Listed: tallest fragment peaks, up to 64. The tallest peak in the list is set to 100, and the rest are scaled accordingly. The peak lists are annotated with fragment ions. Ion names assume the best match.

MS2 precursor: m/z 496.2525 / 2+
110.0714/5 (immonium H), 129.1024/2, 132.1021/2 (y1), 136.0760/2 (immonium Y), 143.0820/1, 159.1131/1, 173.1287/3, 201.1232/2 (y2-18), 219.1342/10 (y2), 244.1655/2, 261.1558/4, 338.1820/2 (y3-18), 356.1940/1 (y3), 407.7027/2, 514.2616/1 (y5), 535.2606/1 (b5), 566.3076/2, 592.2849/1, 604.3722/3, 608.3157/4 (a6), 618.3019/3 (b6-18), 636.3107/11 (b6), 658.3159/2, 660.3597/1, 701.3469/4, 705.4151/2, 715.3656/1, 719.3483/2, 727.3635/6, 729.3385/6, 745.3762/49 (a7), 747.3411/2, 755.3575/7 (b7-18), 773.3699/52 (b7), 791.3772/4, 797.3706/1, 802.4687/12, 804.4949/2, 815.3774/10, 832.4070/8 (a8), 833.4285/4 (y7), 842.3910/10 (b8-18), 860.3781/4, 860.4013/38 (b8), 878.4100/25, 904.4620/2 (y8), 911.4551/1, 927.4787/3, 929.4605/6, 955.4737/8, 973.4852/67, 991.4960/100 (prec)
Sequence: SAYRGTHSL
Probability: 99%
Modifications: none | Precursor mass error: +2.2 ppm | Intensity explained: 62% | Observed mass: 990.490 Da

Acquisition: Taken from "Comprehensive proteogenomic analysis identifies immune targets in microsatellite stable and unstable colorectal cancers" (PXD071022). Origin (species): Homo sapiens. Conditions of this sample: material: primary tumor tissue (colon); clinical group: gastrointestinal stromal tumor; extract: HLA class I peptides (W6/32 immunoprecipitation). Enzyme: none (no digestion step). Acquisition was done on Orbitrap Ascend.